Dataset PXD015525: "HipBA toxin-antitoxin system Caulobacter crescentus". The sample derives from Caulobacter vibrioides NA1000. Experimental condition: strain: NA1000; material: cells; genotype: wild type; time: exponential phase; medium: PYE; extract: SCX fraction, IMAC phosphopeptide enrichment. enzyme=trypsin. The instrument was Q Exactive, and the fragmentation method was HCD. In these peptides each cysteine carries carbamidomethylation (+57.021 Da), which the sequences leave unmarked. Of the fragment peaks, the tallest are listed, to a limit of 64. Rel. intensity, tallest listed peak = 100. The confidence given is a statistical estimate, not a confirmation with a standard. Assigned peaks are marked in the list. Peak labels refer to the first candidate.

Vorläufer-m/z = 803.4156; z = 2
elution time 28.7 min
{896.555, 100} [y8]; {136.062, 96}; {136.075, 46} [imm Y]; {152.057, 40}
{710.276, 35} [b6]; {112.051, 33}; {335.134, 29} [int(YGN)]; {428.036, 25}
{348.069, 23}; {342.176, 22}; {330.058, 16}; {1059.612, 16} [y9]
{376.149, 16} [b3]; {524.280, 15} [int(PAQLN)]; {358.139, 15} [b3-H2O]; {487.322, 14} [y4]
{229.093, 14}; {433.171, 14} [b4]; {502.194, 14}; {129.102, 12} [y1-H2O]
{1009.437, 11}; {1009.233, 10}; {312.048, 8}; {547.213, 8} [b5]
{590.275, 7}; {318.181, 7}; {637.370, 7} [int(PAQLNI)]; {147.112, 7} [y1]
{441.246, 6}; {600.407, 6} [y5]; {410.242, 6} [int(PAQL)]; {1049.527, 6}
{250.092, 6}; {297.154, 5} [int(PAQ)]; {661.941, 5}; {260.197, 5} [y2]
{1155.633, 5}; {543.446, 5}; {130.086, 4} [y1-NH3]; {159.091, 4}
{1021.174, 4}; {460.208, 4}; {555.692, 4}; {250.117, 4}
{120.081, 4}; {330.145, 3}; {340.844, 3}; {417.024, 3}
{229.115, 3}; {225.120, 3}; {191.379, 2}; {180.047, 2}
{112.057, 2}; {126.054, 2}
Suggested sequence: [Gln->pyro-Glu]-QTYGNYPAQLNILK
ID confidence: very strong, 99%
PTMs: cyclisation to pyroglutamate on the N-terminus; Molecular formula: C74H112N18O22; Precursor mass error: -2.0 ppm; Source protein: Multifunctional fatty acid oxidation complex subunit alpha FadJ (CCNA_00074, A0A0H3C4F3); Position in protein: 251-264; Taxon: Caulobacter vibrioides; Measured neutral mass: 1604.817 Da; Order not shown by the fragments: Q1-Y3, P7-Q9, N11-I12